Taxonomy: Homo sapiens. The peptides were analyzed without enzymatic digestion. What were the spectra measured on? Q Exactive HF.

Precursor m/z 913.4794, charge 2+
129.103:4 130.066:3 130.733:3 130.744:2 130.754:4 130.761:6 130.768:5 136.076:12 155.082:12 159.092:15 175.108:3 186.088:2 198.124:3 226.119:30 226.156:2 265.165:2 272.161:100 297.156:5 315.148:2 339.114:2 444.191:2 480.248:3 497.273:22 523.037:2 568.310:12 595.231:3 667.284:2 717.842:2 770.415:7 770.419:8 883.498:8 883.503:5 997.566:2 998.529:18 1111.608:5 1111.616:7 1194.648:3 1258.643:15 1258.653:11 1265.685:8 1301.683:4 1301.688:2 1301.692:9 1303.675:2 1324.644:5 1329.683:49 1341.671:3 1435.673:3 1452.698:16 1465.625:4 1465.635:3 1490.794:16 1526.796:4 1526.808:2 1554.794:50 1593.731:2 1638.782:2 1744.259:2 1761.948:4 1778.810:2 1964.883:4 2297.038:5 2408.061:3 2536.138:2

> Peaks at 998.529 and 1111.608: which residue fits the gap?
The spacing of 113.079 matches leucine or isoleucine (L/I), whose residue mass is 113.084.

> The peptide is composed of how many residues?
A total of 17 residues.

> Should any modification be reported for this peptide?
Yes, this peptide carries oxidation on M11.

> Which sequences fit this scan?
1. LARNLSDIDLM(ox)APQPGV - very strong, 99%

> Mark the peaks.
272.161 y3, 1554.794 b14, 1329.683 b12, 226.119 internal PQ, 497.273 y5, 998.529 b9, 1490.794 b14-CH4SO, 1258.643 b11, 155.082 internal PG, 568.310 y6, 1265.685 b12-CH4SO, 883.498 b8, 770.415 b7, 1111.608 b10, 297.156 internal APQ, 1526.796 a14, 480.248 y5-NH3, 175.108 y2, 198.124 internal PQ-CO, 1194.648 b11-CH4SO, 444.191 internal M(ox)APQ, 1301.688 a12